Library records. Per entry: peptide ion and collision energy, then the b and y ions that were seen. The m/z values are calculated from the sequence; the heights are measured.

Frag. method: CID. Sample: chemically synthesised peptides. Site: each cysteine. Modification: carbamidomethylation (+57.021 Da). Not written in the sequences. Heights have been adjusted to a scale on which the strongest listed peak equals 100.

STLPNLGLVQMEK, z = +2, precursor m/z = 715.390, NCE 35
276.155 3 <y2>
374.207 3 <y6++>
399.224 2 <b4>
407.196 6 <y3>
459.260 1 <y8++>
513.267 14 <b5>
516.281 1 <y9++>
535.254 10 <y4>
564.808 100 <y10++>
621.350 30 <y11++>
626.351 11 <b6>
634.323 9 <y5>
671.874 7 <y12++>
683.372 16 <b7>
747.407 4 <y6>
796.456 7 <b8>
804.428 24 <y7>
895.525 5 <b9>
917.512 4 <y8>
1023.583 4 <b10>
1031.555 2 <y9>
1128.608 38 <y10>
1154.624 5 <b11>
1283.666 5 <b12>

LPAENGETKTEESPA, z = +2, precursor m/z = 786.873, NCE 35
274.140 17 <y3>
282.181 5 <b3>
525.267 12 <b5>
582.288 5 <b6>
585.786 5 <b11++>
633.273 5 <y6>
681.805 7 <y13++>
693.823 86 <b13++>
711.331 21 <b7>
730.331 66 <y14++>
742.349 29 <b14++>
761.368 7 <y7>
812.378 8 <b8>
862.415 31 <y8>
940.473 22 <b9>
1041.521 4 <b10>
1048.479 25 <y10>
1162.522 18 <y11>
1170.564 19 <b11>
1291.565 6 <y12>
1299.606 47 <b12>
1362.602 10 <y13>
1386.638 100 <b13>

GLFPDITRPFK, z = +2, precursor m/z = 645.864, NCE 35
318.181 4 <b3>
381.237 2 <y6++>
391.234 6 <y3>
438.751 2 <y7++>
487.277 100 <y8++>
530.261 1 <b5>
547.335 3 <y4>
560.811 57 <y9++>
617.353 3 <y10++>
761.467 10 <y6>
876.494 6 <y7>
900.494 8 <b8>
973.547 46 <y8>
1120.615 2 <y9>
1144.615 2 <b10>

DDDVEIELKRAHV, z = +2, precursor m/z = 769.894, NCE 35
231.061 2 <b2>
255.145 3 <y2>
326.182 4 <y3>
346.088 20 <b3>
362.235 1 <y6++>
426.756 2 <y7++>
445.157 7 <b4>
482.283 25 <y4>
483.298 13 <y8++>
529.256 2 <b9++>
547.819 17 <y9++>
574.199 15 <b5>
597.354 47 <y10++>
607.307 2 <b10++>
610.378 25 <y5>
642.825 3 <b11++>
654.867 37 <y11++>
687.283 7 <b6>
711.355 100 <b12++>
712.381 34 <y12++>
723.462 33 <y6>
816.326 9 <b7>
852.505 46 <y7>
929.410 5 <b8>
965.589 32 <y8>
1094.632 21 <y9>
1193.700 1 <y10>
1213.606 8 <b10>
1284.643 10 <b11>

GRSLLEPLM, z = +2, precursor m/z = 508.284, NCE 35
150.058 5 <y1>
263.142 4 <y2>
360.195 89 <y3>
377.216 14 <b7++>
414.246 3 <b4>
433.758 59 <b8++>
479.773 7 <y8++>
489.238 21 <y4>
527.330 23 <b5>
602.322 2 <y5>
656.373 100 <b6>
753.425 3 <b7>
802.438 1 <y7>
866.509 34 <b8>

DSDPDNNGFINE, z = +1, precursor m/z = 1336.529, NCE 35
644.216 2 <b6>
693.320 5 <y6>
758.259 15 <b7>
807.363 6 <y7>
815.280 5 <b8>
962.349 42 <b9>
1019.443 72 <y9>
1075.433 100 <b10>
1134.470 13 <y10>
1189.476 38 <b11>
1221.502 2 <y11>

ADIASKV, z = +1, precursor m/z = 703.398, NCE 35
246.181 11 <y2>
300.155 23 <b3>
333.213 25 <y3>
371.193 20 <b4>
404.250 13 <y4>
458.225 58 <b5>
517.334 100 <y5>
586.320 38 <b6>

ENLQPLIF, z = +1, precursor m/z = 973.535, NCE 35
485.235 4 <b4>
489.307 39 <y4>
617.366 3 <y5>
695.372 8 <b6>
730.450 1 <y6>
808.456 100 <b7>

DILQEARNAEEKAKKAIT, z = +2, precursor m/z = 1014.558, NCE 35
432.282 2 <y4>
560.377 2 <y5>
631.414 1 <y6>
734.873 6 <b13++>
759.509 2 <y7>
798.921 13 <b14++>
826.442 2 <b7>
862.968 15 <b15++>
888.551 3 <y8>
898.487 27 <b16++>
900.502 1 <y16++>
940.485 2 <b8>
955.029 100 <b17++>
957.044 10 <y17++>
1140.564 10 <b10>
1269.607 11 <b11>
1397.702 8 <b12>
1468.739 6 <b13>
1596.834 7 <b14>

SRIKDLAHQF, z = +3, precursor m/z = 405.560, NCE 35
166.086 13 <y1>
243.163 3 <b4++>
244.140 7 <b2>
251.624 1 <y4++>
294.145 10 <y2>
300.677 20 <b5++>
308.166 8 <y5++>
357.224 27 <b3>
365.680 2 <y6++>
392.737 3 <b7++>
431.204 3 <y3>
461.267 100 <b8++>
485.319 24 <b4>
486.269 8 <y8++>
502.241 17 <y4>
525.296 72 <b9++>
600.346 5 <b5>
615.325 10 <y5>
713.430 3 <b6>
730.352 5 <y6>
784.468 1 <b7>

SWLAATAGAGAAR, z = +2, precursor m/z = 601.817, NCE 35
175.119 4 <y1>
246.156 19 <y2>
274.119 27 <b2>
287.159 3 <y7++>
317.193 18 <y3>
373.201 2 <y9++>
374.215 41 <y4>
387.203 24 <b3>
445.252 23 <y5>
458.240 20 <b4>
465.262 7 <y11++>
502.273 100 <y6>
529.277 27 <b5>
558.301 4 <y12++>
573.310 41 <y7>
630.325 16 <b6>
674.358 53 <y8>
701.362 38 <b7>
745.395 42 <y9>
758.383 11 <b8>
816.432 49 <y10>
829.420 24 <b9>
886.442 15 <b10>
929.516 32 <y11>
957.479 12 <b11>
1028.516 7 <b12>

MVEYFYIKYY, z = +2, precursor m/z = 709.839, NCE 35
231.116 6 <b2>
345.145 62 <y2>
360.159 16 <b3>
375.197 30 <y5++>
448.731 2 <y6++>
473.239 57 <y3>
523.222 14 <b4>
530.263 7 <y7++>
537.770 7 <b8++>
586.324 21 <y4>
594.784 2 <y8++>
619.302 29 <b9++>
644.318 5 <y9++>
670.291 28 <b5>
749.387 36 <y5>
833.354 28 <b6>
896.455 30 <y6>
946.438 100 <b7>
1059.519 24 <y7>
1074.533 79 <b8>
1188.561 29 <y8>
1237.596 53 <b9>
1287.630 2 <y9>